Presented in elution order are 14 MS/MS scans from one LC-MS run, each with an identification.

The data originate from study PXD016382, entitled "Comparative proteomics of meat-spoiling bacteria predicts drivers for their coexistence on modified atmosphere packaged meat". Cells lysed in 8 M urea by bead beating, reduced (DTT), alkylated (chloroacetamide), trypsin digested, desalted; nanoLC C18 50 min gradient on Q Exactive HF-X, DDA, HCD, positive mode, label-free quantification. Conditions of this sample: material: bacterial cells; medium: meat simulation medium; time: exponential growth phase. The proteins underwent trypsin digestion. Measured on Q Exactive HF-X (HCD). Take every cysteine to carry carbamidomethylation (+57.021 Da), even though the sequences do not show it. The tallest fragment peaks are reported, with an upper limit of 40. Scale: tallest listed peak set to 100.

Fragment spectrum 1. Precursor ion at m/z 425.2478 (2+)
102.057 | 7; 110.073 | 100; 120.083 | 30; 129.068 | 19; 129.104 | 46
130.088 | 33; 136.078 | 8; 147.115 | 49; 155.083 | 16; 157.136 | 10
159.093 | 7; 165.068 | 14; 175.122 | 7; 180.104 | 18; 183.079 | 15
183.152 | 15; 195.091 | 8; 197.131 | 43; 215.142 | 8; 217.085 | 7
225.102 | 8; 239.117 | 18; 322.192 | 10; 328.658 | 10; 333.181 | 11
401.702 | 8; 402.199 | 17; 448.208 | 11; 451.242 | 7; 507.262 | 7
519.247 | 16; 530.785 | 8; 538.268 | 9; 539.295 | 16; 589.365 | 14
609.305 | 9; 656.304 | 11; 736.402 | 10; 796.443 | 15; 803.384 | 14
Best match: LM[Oxidation]TEVIK
Chance of being right: 95%
Monoisotopic mass: 848.4677 Da; Stretches of unproven order: T3-I6
Assignments: 102.06 Imm-E | 130.09 y1-NH3 | 147.12 y1 | 589.37 y5 | 736.40 y6

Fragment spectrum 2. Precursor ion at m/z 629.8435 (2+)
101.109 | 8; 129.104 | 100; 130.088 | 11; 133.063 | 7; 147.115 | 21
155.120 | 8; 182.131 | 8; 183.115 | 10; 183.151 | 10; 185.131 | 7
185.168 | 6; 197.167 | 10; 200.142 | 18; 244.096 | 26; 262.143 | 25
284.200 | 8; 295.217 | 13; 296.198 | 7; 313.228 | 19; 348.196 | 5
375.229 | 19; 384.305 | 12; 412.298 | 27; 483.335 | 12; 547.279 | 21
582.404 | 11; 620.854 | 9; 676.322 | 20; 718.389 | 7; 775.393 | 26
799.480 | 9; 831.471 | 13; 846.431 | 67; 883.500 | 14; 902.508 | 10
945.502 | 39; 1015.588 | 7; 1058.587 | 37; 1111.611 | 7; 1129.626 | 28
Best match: DQLATENVAAVK
Chance of being right: 90%
Monoisotopic mass: 1257.6565 Da; Stretches of unproven order: D1-Q2, T5-V11
Assignments: 101.11 Imm-K | 129.10 y1-H2O | 130.09 y1-NH3 | 147.12 y1 | 244.10 b2 | 831.47 y8 | 902.51 y9 | 1015.59 y10
Another precursor seems to contribute: KALVAVEGDIDK, 2+, precursor 629.37. Ions: 200.14 b2 | 262.14 y2 | 313.23 b3 | 375.23 y3 | 412.30 b4 | 483.34 b5 | 547.28 y5 | 582.40 b6 | 676.32 y6 | 775.39 y7 | 846.43 y8 | 883.50 b9 | 945.50 y9 | 1058.59 y10 | 1111.61 b11 | 1129.63 y11

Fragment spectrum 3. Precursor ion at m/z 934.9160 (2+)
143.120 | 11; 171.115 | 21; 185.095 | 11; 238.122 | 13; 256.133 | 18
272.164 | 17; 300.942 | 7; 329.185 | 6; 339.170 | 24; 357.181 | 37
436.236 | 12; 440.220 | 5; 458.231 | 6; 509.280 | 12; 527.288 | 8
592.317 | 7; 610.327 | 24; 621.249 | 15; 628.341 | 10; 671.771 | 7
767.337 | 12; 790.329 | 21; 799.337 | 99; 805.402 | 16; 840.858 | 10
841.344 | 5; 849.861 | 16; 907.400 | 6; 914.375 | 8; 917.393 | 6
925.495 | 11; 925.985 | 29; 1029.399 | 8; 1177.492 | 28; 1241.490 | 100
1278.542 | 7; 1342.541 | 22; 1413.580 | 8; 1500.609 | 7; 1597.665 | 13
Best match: GLTPSATPDDDTM[Oxidation]DFNR
Chance of being right: 99%
Monoisotopic mass: 1867.7894 Da; Stretches of unproven order: G1-L2, P8-D9, D11-D14, F15-R17
Assignments: 143.12 a2 | 171.12 b2 | 185.10 internal PS | 238.12 internal PSA-H2O | 256.13 internal PSA | 272.16 b3 | 357.18 internal TPSA | 436.24 y3 | 509.28 b6-H2O | 527.29 b6 | 610.33 b7-H2O | 621.25 y10(2+) | 628.34 b7 | 671.77 y11(2+) | 790.33 y14-H2O(2+) | 840.86 y15-H2O(2+) | 841.34 y15-NH3(2+) | 849.86 y15(2+) | 914.38 y7 | 1029.40 y8 | 1177.49 y10-CH4SO | 1241.49 y10 | 1278.54 y11-CH4SO | 1342.54 y11 | 1413.58 y12 | 1500.61 y13 | 1597.67 y14

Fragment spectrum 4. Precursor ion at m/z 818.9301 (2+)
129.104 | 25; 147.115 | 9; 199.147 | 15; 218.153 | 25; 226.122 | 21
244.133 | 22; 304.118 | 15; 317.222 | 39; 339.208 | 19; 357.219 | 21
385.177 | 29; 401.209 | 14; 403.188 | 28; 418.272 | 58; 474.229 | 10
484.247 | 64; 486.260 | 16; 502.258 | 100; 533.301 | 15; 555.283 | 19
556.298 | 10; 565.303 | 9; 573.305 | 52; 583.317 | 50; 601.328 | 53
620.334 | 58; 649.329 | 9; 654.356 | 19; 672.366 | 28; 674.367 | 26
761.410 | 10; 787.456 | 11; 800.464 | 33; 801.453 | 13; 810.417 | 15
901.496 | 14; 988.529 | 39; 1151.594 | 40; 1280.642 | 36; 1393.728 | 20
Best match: DKLEYSNLTGNNLR
Chance of being right: 99%
Monoisotopic mass: 1635.8216 Da; Stretches of unproven order: T9-R14
Assignments: 226.12 b2-H2O | 244.13 b2 | 339.21 b3-H2O | 357.22 b3 | 486.26 b4 | 556.30 y5-NH3 | 649.33 b5 | 674.37 y6 | 761.41 y13(2+) | 787.46 y7 | 810.42 precursor-NH3(2+) | 901.50 y8 | 988.53 y9 | 1151.59 y10 | 1280.64 y11 | 1393.73 y12

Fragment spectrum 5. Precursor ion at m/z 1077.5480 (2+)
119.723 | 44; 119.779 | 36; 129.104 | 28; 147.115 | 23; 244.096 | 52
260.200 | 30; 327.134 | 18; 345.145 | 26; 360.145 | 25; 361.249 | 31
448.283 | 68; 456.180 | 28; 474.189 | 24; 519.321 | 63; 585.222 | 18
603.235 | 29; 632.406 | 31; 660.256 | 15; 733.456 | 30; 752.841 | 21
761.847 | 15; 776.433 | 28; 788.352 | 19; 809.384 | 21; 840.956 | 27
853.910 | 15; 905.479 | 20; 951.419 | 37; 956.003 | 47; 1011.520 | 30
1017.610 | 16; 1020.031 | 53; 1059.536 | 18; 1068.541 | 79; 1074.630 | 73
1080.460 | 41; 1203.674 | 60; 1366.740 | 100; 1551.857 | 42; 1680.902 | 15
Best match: DQTEEGKYEGGNLTLASTLK
Chance of being right: 99%
Monoisotopic mass: 2153.0488 Da; Stretches of unproven order: G11-L13
Assignments: 129.10 y1-H2O | 147.12 y1 | 244.10 b2 | 260.20 y2 | 327.13 b3-H2O | 345.15 b3 | 360.15 internal TEE | 361.25 y3 | 448.28 y4 | 456.18 b4-H2O | 474.19 b4 | 519.32 y5 | 585.22 b5-H2O | 603.24 b5 | 632.41 y6 | 660.26 b6 | 733.46 y7 | 752.84 b14-H2O(2+) | 761.85 b14(2+) | 776.43 y15(2+) | 788.35 b7 | 809.38 b15-H2O(2+) | 840.96 y16(2+) | 853.91 b16(2+) | 905.48 y17(2+) | 951.42 b8 | 956.00 y18(2+) | 1011.52 y19-NH3(2+) | 1017.61 y10 | 1020.03 y19(2+) | 1068.54 precursor-H2O(2+) | 1074.63 y11 | 1080.46 b9 | 1203.67 y12 | 1366.74 y13 | 1551.86 y15 | 1680.90 y16

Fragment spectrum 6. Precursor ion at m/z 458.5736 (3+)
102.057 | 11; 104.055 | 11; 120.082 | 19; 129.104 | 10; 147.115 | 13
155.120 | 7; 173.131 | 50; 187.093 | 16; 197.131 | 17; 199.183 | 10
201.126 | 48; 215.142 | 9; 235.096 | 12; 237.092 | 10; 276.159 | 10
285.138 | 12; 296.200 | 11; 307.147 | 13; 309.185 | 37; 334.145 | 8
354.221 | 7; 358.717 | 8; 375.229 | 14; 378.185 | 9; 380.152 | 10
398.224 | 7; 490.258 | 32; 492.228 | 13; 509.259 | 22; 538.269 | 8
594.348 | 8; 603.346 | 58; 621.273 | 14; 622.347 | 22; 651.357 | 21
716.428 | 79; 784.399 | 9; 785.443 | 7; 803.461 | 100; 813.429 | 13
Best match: ELFHIIENACK
Chance of being right: 99%
Monoisotopic mass: 1372.6809 Da; Stretches of unproven order: E1-I6
Assignments: 102.06 a1 | 120.08 Imm-F | 129.10 y1-H2O | 147.12 y1 | 215.14 a2 | 307.15 y2 | 378.19 y3 | 490.26 b8-NH3(2+) | 492.23 y4 | 509.26 b4-H2O | 621.27 y5 | 622.35 b5-H2O

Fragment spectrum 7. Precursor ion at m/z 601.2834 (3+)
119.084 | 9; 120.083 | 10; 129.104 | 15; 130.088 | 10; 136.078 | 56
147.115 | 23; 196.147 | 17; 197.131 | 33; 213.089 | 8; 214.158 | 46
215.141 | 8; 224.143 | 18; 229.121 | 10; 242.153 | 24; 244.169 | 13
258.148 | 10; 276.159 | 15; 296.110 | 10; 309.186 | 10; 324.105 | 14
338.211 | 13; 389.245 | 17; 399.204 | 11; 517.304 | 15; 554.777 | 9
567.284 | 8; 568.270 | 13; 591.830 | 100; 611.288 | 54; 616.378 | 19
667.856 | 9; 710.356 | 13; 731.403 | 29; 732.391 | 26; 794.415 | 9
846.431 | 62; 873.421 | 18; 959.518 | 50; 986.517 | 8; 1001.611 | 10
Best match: ETVYCYLYVPDHDK
Chance of being right: 90%
Monoisotopic mass: 1800.8029 Da; Stretches of unproven order: E1-L7, P10-D11, H12-D13
Assignments: 129.10 y1-H2O | 130.09 y1-NH3 | 136.08 Imm-Y | 147.12 y1 | 213.09 b2-H2O | 399.20 y3 | 611.29 y5 | 710.36 y6 | 873.42 y7
Another precursor seems to contribute: QLLDDVQLEK, 2+, precursor 600.84. Ions: 242.15 b2 | 276.16 y2 | 389.25 y3 | 517.30 y4 | 616.38 y5 | 731.40 y6 | 846.43 y7 | 959.52 y8

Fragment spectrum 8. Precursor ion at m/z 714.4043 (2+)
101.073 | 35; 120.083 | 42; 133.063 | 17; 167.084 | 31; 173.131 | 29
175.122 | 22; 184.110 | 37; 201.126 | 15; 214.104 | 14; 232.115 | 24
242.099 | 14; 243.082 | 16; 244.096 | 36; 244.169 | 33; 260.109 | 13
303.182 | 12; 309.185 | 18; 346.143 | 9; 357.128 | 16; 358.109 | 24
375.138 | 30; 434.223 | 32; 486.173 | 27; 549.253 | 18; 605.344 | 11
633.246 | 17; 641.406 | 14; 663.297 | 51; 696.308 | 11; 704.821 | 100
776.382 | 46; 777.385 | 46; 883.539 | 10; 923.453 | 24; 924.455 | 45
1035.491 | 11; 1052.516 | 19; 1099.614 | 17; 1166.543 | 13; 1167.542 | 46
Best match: SLQSEEIALNVPK
Chance of being right: 90%
Monoisotopic mass: 1426.7668 Da; Stretches of unproven order: S1-L2, S4-E5, E6-I7, A8-V11, P12-K13
Assignments: 101.07 Imm-Q | 173.13 a2 | 201.13 b2 | 244.17 y2 | 641.41 y6 | 883.54 y8 | 1099.61 y10
Another precursor seems to contribute: QMDQFLNDMQR, 2+, precursor 713.33. Ions: 175.12 y1 | 260.11 b2 | 303.18 y2 | 375.14 b3 | 434.22 y3 | 549.25 y4 | 663.30 y5 | 776.38 y6 | 923.45 y7 | 1166.54 y9

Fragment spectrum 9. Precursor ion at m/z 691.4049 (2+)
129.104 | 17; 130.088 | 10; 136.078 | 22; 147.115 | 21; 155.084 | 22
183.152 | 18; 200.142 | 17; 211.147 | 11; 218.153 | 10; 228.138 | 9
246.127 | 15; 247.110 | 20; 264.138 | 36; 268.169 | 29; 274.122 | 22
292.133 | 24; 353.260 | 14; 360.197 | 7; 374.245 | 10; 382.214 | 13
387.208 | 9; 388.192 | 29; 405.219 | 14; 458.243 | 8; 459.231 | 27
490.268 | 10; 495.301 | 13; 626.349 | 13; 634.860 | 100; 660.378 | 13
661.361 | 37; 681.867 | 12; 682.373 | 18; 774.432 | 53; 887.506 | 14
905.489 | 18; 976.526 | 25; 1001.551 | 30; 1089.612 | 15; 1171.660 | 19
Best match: IPGININGLNGTAK
Chance of being right: 99%
Monoisotopic mass: 1380.7725 Da; Stretches of unproven order: I6-N7, G8-L9, N10-T12
Assignments: 129.10 y1-H2O | 130.09 y1-NH3 | 147.12 y1 | 183.15 a2 | 200.14 y2-H2O | 211.15 b2 | 218.15 y2 | 268.17 b3 | 382.21 internal PGIN | 490.27 y5 | 495.30 b5 | 626.35 y13-NH3(2+) | 634.86 y13(2+) | 660.38 y7 | 887.51 y9 | 1001.55 y10 | 1171.66 y12
Another precursor seems to contribute: QYIAMLGTENIK, 2+, precursor 690.87. Ions: 292.13 b2 | 374.25 y3 | 405.22 b3 | 661.36 y6 | 905.49 y8 | 976.53 y9 | 1089.61 y10

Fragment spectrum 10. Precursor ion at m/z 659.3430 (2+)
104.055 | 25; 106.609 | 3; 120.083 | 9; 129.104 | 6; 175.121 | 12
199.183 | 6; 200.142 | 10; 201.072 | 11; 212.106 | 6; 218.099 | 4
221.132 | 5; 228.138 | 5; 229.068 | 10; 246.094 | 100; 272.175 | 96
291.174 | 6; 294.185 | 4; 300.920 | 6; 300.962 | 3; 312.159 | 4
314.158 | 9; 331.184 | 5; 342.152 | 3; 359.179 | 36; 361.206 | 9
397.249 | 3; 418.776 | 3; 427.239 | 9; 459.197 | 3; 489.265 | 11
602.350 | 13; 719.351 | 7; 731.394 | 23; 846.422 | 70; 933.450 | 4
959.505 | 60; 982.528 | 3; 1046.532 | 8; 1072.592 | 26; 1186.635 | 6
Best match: MNIIDELQWR
Chance of being right: 99%
Monoisotopic mass: 1316.6547 Da; Stretches of unproven order: none
Assignments: 104.06 Imm-M | 175.12 y1 | 200.14 internal NI-CO | 218.10 a2 | 228.14 internal NI | 229.07 b2-NH3 | 246.09 b2 | 331.18 a3 | 342.15 b3-NH3 | 359.18 b3 | 361.21 y2 | 489.27 y3 | 602.35 y4 | 731.39 y5 | 846.42 y6 | 959.51 y7 | 1072.59 y8 | 1186.64 y9

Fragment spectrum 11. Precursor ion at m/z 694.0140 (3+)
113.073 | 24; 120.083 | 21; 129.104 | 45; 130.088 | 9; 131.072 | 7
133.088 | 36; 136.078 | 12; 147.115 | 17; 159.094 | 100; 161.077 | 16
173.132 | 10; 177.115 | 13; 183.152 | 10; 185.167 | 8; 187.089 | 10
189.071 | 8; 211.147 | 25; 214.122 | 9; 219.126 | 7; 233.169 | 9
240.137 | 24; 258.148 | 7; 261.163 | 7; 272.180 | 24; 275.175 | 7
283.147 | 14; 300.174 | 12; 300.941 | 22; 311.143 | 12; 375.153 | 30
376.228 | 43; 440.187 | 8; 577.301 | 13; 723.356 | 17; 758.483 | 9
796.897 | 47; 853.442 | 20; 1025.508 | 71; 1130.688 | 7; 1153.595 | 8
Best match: GMWLFYEKPETEFFGAK
Chance of being right: 99%
Monoisotopic mass: 2078.9812 Da; Stretches of unproven order: G1-M2, Y6-E7, P9-F14, G15-A16
Assignments: 120.08 Imm-F | 129.10 y1-H2O | 130.09 y1-NH3 | 136.08 Imm-Y | 147.12 y1 | 159.09 Imm-W | 161.08 a2 | 189.07 b2 | 233.17 internal LF-CO | 258.15 y3-NH3 | 261.16 internal LF | 272.18 internal WL-CO | 275.18 y3 | 283.15 internal FY-CO | 300.17 internal WL | 311.14 internal FY | 375.15 b3 | 440.19 internal FYE | 577.30 y10(2+) | 723.36 y12(2+) | 796.90 y13(2+) | 853.44 y14(2+) | 1025.51 y9 | 1153.60 y10

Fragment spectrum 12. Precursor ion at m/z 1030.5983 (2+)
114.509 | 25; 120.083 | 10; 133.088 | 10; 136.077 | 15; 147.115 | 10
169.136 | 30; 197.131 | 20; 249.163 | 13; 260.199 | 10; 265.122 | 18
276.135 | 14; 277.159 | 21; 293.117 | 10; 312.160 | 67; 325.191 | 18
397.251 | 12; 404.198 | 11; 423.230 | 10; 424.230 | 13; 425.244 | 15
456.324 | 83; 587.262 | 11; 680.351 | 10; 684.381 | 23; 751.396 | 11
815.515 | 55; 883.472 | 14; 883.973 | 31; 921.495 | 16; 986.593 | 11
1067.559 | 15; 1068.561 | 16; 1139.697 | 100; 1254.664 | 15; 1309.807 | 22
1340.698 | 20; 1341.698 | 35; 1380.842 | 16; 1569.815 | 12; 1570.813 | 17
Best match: YLFQQAGLPQVPYVPVLK
Chance of being right: 99%
Monoisotopic mass: 2059.1506 Da; Stretches of unproven order: Y1-L2, G7-L8, P9-V11, P12-V14, P15-V16
Assignments: 120.08 Imm-F | 136.08 Imm-Y | 147.12 y1 | 169.14 internal VP-CO | 197.13 internal VP | 249.16 a2 | 260.20 y2 | 277.16 b2 | 325.19 internal PQV | 404.20 internal FQQ | 424.23 b3 | 456.32 y4 | 680.35 b5 | 684.38 internal PQVPYV | 815.52 y7 | 921.50 b8 | 1139.70 y10 | 1309.81 y12 | 1380.84 y13

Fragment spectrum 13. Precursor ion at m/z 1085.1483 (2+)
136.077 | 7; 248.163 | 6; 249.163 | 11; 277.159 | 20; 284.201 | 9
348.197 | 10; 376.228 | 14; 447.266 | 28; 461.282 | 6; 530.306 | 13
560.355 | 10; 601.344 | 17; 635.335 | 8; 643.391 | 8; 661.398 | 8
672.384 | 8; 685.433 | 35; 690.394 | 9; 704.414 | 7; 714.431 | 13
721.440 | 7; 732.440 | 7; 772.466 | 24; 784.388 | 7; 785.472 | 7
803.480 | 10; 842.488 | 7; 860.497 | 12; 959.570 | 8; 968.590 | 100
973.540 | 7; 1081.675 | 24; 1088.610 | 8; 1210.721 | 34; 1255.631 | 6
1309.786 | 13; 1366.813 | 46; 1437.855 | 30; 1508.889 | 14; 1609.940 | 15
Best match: YIVALTAAGVEIPVSPLNLTK
Chance of being right: 99%
Monoisotopic mass: 2168.2457 Da; Stretches of unproven order: Y1-I2, P13-V14, P16-L19, T20-K21
Assignments: 136.08 Imm-Y | 248.16 y2 | 249.16 a2 | 277.16 b2 | 284.20 internal IVA | 376.23 b3 | 447.27 b4 | 560.36 b5 | 643.39 b6-H2O | 661.40 b6 | 685.43 y6 | 714.43 b7-H2O | 732.44 b7 | 772.47 y7 | 785.47 b8-H2O | 803.48 b8 | 842.49 b9-H2O | 860.50 b9 | 959.57 b10 | 968.59 y9 | 1081.68 y10 | 1088.61 b11 | 1210.72 y11 | 1309.79 y12 | 1366.81 y13 | 1437.86 y14 | 1508.89 y15 | 1609.94 y16

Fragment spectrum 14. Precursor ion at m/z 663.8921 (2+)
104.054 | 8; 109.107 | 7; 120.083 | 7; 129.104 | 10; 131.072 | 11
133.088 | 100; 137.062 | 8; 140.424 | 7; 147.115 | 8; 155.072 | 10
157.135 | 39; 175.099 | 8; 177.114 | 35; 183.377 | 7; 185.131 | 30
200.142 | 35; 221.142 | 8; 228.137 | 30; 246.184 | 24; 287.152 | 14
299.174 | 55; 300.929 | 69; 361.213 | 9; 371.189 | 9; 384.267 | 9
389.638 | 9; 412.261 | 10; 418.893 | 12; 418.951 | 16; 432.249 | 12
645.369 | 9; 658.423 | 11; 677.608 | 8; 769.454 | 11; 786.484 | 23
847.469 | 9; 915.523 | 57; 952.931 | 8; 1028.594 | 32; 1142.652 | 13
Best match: ALNIEQIIADVK
Chance of being right: 99%
Monoisotopic mass: 1325.7555 Da; Stretches of unproven order: A1-L2
Assignments: 129.10 y1-H2O | 147.12 y1 | 157.14 a2 | 185.13 b2 | 200.14 internal LN-CO | 228.14 internal LN | 246.18 y2 | 299.17 b3 | 361.21 y3 | 384.27 a4 | 412.26 b4 | 432.25 y4 | 658.42 y6 | 769.45 y7-NH3 | 786.48 y7 | 915.52 y8 | 1142.65 y10